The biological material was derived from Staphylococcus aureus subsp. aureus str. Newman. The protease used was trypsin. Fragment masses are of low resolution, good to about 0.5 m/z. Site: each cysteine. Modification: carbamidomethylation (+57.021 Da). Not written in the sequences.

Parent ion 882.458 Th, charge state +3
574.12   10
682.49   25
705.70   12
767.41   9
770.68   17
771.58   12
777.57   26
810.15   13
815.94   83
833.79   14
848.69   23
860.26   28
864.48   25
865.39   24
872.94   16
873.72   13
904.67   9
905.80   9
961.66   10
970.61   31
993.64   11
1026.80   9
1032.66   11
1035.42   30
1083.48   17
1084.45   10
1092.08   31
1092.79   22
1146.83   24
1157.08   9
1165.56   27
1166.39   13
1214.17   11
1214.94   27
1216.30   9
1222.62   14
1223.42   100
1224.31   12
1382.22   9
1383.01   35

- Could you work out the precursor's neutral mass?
  2644.352 Da = 3 × (m/z − 1.00728).

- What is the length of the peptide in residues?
  A total of 22 residues.

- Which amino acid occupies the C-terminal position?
  Lysine, K.

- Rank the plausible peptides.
  SIDFNEEDQK[+8.0142]WVNQAQLLTSK[+8.0142]K[+8.0142]
Match confidence: very high, 99%

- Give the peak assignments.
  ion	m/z
y10^2	574.12
y6	705.70
y20^3	815.94
y7	833.79
y14^2	848.69
y8	904.67
y16^2	970.61
y9	1032.66
y17^2	1035.42
y18^2	1092.08
y10	1146.83
y20^2	1223.42

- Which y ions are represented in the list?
  y6, y7, y8, y9, y10, y14, y16, y17, y18 and y20.

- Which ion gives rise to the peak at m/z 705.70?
  m/z 705.70: y6, the last 6 residues (LLTSKK), charge 1+.

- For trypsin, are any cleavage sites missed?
  The peptide contains none.